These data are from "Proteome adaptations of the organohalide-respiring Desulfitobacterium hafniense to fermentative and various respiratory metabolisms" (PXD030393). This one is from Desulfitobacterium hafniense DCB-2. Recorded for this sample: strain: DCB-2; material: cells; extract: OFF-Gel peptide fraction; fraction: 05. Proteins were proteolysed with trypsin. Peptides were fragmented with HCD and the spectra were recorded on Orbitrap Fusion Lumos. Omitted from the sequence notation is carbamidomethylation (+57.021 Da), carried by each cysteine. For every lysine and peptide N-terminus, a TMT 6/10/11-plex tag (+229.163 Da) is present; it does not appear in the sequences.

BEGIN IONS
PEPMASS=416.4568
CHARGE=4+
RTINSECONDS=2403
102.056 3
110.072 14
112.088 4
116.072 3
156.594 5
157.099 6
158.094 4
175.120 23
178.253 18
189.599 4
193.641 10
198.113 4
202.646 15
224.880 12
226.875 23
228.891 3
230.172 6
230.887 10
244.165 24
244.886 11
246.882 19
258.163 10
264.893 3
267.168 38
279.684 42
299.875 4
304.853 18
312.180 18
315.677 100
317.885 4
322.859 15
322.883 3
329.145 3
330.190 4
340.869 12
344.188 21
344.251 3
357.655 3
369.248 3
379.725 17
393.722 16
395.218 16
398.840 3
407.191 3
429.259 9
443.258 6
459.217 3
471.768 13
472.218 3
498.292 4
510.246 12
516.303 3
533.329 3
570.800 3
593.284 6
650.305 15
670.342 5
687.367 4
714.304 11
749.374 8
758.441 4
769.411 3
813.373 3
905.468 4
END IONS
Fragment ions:
y1 +R 175.120
y2 +H 312.180
y2++ 156.594
y3 +M[Oxidation] 459.217
b1++ +R 193.641
b2++ +E 258.163
b3++ +D 315.677
b4 +G 687.367
b4++ 344.188
b5++ +V 393.722
b6++ +V 443.258
b7++ +G 471.768
y1-NH3 158.094
y3-CH4SO 395.218
y4-CH4SO 510.246
y6-CH4SO 714.304
y7-CH4SO 813.373
b2-NH3 498.292
b4-NH3 670.342
b5-NH3 769.411
imm(E) 102.056
imm(H) 110.072
imm(R-NH3) 112.088
cleaved tag 230.172
Possible peptides: {"REDGVVGM[Oxidation]DM[Oxidation]HR": 0.99}
PTMs: oxidation on M8 and oxidation on M10; Chemical formula: C63[13C]4H112N21[15N]O23S2; Calculated monoisotopic mass: 1661.7817 Da; Error: +9.9 ppm; Explained intensity: 45%; Cleavages seen: 10 of 11; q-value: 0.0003; From protein: 4Fe-4S ferredoxin iron-sulfur binding domain protein (Dhaf_0259, B8G0Q8); Position in protein: 141-152; Protein's organism: Desulfitobacterium hafniense; Order not shown by the fragments: M8-D9